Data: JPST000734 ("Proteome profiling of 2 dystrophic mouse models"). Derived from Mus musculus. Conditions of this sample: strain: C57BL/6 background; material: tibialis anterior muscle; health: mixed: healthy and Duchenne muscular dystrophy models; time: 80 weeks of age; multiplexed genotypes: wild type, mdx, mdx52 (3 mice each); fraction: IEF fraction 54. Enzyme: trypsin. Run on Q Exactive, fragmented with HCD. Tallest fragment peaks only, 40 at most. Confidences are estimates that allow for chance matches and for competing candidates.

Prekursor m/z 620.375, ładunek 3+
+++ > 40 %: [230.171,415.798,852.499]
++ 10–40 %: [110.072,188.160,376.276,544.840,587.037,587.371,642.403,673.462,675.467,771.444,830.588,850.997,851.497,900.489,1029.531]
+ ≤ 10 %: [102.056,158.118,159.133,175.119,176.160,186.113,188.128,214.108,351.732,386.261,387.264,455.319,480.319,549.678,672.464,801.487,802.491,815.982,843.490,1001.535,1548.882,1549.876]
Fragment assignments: y1 +K[TMT6plex] = 376.28 | y3 +PK[TMT6plex] = 830.59 | y3++ = 415.80 | y4++ +E = 480.32 | y5++ +E = 544.84 | b3 +[TMT6plex]-LAK[Succinyl] = 642.40 | b4 +E = 771.44 | b5 +E = 900.49 | b6 +E = 1029.53 | a6 = 1001.54 | immonium E = 102.06 | whole tag = 230.17
Suggested sequence: [TMT6plex]-LAK[Succinyl]EEEPK[TMT6plex]K[TMT6plex]
Confidence: 0.90
Elemental formula: C75[13C]12H146N15[15N]3O25; Calculated mass: 1858.1020 Da; Protein match: MICOS complex subunit Mic27 (Apool, Q78IK4); Organism: Mus musculus; Order taken from the database: L1-K3, P7-K8